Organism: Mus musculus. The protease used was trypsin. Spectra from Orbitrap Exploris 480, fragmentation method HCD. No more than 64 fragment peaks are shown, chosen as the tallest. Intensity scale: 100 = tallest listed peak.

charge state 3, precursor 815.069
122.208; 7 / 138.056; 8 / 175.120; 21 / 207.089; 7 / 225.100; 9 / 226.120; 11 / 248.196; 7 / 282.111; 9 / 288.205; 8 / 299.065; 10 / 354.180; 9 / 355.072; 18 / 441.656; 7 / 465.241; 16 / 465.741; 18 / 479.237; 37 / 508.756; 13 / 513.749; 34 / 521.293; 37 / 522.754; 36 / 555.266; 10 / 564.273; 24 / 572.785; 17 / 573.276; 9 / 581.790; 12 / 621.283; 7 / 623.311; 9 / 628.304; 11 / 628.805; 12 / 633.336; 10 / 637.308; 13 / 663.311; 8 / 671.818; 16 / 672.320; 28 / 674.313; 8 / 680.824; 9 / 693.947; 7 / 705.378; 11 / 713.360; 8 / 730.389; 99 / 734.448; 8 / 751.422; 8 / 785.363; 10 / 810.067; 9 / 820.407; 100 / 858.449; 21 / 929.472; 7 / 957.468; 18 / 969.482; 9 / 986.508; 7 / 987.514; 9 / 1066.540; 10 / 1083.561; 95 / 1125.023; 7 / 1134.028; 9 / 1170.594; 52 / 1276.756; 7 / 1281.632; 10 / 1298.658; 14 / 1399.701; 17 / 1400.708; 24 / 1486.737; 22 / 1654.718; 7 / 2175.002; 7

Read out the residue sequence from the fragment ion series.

Given a precursor m/z of 815.069 and a charge of 3+, the neutral mass equals 2442.185 Da.

y ions: C-terminus first, starting mass water plus a proton (19.018):
y1 175.120: +156.102 = R
y2 288.205: +113.085 = L/I
y(n) 633.336: +345.131 = an unread stretch
y(n) 730.389: +97.053 = P
y(n) 858.449: +128.060 = Q
y(n) 986.508: +128.059 = Q
y(n) 1083.561: +97.053 = P
y(n) 1170.594: +87.033 = S
y(n) 1298.658: +128.064 = Q
y(n) 1399.701: +101.043 = T
y(n) 1486.737: +87.036 = S
How far from the last y ion to MH+? 956.46 = an unread stretch

The b series is read from the N-terminus and starts from a proton (1.007):
b2 521.293: +520.286 = tentatively C + L/I, or D + T, or E + S, after taking off the terminal +304.21, order unknown
b4 705.378: +184.085 = tentatively P + S, order unknown
b5 820.407: +115.029 = D
b6 957.468: +137.061 = H

Result: [gap 520.286][gap 184.085]DHSTQSPQQP[gap 345.131]LR, incomplete where a mass is shown. L = Leu or Ile.

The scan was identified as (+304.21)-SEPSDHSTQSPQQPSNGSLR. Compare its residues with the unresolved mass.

(+304.21)-SE weighs 520.282, for the gap of 520.286.
PS weighs 184.085, for the gap of 184.085.
SNGS weighs 345.128, for the gap of 345.131.
The whole peptide comes to 2442.170 Da, against 2442.185 measured.

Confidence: very strong, 99%
Annotated peaks: 175.120 = y1+; 207.089 = internal HS-H2O; 225.100 = internal HS; 226.120 = internal PQ; 288.205 = y2+; 354.180 = internal PQQ; 479.237 = b6++; 513.749 = b7-H2O++; 521.293 = b2+; 522.754 = b7++; 564.273 = b8-H2O++; 573.276 = b8++; 628.304 = b9-H2O++; 628.805 = b9-H2O++ 13C; 633.336 = y6+; 637.308 = b9++; 671.818 = b10-H2O++; 680.824 = b10++; 705.378 = b4+; 713.360 = y7-NH3+; 730.389 = y7+; 820.407 = b5+; 858.449 = y8+; 929.472 = a6+; 957.468 = b6+; 969.482 = y9-NH3+; 986.508 = y9+; 987.514 = y9+ 13C; 1066.540 = y10-NH3+; 1083.561 = y10+; 1170.594 = y11+; 1281.632 = y12-NH3+; 1298.658 = y12+; 1399.701 = y13+; 1400.708 = y13+ 13C; 1486.737 = y14+